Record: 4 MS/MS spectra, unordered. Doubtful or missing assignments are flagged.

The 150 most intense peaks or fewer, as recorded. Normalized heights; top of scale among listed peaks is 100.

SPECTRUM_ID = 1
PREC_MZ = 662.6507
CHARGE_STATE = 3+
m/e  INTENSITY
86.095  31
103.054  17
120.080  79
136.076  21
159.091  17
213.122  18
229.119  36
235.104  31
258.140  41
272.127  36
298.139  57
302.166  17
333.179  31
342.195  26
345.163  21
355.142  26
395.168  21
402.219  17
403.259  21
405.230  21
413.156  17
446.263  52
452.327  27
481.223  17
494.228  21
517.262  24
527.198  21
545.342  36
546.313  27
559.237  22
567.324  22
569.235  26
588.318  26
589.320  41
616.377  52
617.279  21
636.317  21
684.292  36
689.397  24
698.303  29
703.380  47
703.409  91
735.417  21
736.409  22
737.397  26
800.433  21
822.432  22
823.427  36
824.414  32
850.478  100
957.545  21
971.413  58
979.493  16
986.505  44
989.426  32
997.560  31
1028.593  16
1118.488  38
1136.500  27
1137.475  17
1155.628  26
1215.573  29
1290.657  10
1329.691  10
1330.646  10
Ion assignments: 850.478 y8 | 703.409 y7 | 120.080 Imm-F | 971.413 b10-H2O | 616.377 y6 | 446.263 y4 | 1118.488 b11-H2O | 272.127 b3 | 684.292 b7 | 545.342 y5 | 989.426 b10 | 333.179 y3 | 86.095 Imm-L/I | 997.560 y9 | 1136.500 b11 | 1155.628 y11
Shortlist: {"VGDPAEDFGTFFSAVIDAK": 0.90}
Monoisotopic mass: 1984.9418 Da
Matched intensity: 39%
From protein: Delta-1-pyrroline-5-carboxylate dehydrogenase, mitochondrial (ALDH4A1, P30038)
Organism: Homo sapiens
Measured neutral mass: 1984.930 Da

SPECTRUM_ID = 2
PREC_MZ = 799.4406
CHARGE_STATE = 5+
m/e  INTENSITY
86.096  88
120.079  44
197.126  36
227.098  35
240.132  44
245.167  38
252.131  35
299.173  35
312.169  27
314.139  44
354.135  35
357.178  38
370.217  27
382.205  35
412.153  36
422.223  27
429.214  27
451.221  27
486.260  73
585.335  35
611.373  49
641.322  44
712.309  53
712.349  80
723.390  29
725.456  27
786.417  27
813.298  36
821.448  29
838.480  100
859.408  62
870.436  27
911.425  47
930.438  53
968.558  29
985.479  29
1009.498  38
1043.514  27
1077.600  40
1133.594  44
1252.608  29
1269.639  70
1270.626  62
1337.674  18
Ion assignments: 838.480 b8 | 86.096 Imm-L/I | 712.349 y6 | 1269.639 y11 | 859.408 y7 | 930.438 y8 | 120.079 Imm-F | 1077.600 b11 | 299.173 int. ANL | 821.448 b8-NH3 | 1252.608 y11-NH3 | 1043.514 y9
Shortlist: {"IQANLAINPAALLPTAASQISEVKPVLPELAFPSSEHR": 0.60}
Measured neutral mass: 3992.167 Da

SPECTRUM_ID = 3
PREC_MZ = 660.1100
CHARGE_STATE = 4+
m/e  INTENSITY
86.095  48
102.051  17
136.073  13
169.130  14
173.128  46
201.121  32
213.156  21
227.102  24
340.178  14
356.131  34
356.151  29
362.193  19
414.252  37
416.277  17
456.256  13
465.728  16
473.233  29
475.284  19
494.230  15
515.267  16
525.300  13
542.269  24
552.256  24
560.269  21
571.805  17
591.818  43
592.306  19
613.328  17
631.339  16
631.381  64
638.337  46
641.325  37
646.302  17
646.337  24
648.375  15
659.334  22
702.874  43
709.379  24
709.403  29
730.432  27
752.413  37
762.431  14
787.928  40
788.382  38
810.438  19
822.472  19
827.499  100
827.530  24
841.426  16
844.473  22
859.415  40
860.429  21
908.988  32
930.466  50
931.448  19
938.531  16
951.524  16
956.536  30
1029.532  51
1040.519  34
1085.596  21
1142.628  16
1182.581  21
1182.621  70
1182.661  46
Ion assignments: 827.499 y8 | 1182.621 y11 | 631.381 y6 | 86.095 Imm-L/I | 173.128 a2 | 591.818 y11++ | 414.252 y8++ | 201.121 b2 | 956.536 y9 | 730.432 y7 | 659.334 int. PVFESV | 560.269 int. PVFES | 1085.596 y10 | 841.426 b8-H2O | 938.531 y9-H2O | 648.375 y12++ | 525.300 int. PVSQL
Shortlist: {"TVPVFESVEAAVLLPEEPVSQLGVK": 0.90}
Monoisotopic mass: 2636.4313 Da
Matched intensity: 34%
From protein: Transducin beta-like protein 3 (TBL3, Q12788)
Organism: Homo sapiens
Measured neutral mass: 2636.411 Da

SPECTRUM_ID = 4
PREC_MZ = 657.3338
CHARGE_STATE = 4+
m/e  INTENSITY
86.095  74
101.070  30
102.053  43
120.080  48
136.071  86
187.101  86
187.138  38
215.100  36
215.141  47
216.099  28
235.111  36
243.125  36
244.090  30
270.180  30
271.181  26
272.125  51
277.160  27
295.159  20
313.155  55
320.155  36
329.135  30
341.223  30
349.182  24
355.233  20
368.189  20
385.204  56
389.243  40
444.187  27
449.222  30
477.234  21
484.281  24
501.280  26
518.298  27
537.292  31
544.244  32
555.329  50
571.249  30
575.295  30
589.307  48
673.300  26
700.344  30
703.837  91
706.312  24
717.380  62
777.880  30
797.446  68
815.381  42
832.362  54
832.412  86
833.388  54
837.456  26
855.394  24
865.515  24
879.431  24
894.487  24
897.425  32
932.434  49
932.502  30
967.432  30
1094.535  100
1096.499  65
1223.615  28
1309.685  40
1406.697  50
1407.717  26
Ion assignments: 1094.535 y9 | 703.837 y12++ | 832.412 y7 | 86.095 Imm-L/I | 797.446 b8 | 717.380 y6 | 385.204 b4 | 272.125 b3 | 1406.697 y12 | 120.080 Imm-F | 815.381 y7-NH3 | 389.243 y3 | 215.100 b2 | 537.292 b6-H2O | 101.070 Imm-Q | 270.180 int. VGI | 700.344 y6-NH3 | 484.281 b5 | 295.159 y5++
Shortlist: {"DVGIVALEIYFPSQYVDQAELEK": 0.99}
Monoisotopic mass: 2625.3214 Da
Matched intensity: 37%
From protein: Hydroxymethylglutaryl-CoA synthase, cytoplasmic (HMGCS1, Q01581)
Organism: Homo sapiens
Measured neutral mass: 2625.306 Da

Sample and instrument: The material is from Homo sapiens. Shotgun proteome profiling of a human induced pluripotent stem cell line using a long monolithic silica C18 column without prefractionation. Replicate injections were measured to build a protein database; no experimental comparison is designed. Sample details: material: induced pluripotent stem cells; strain: 32R1-P32. Protease used: trypsin. MS used: TripleTOF 5600.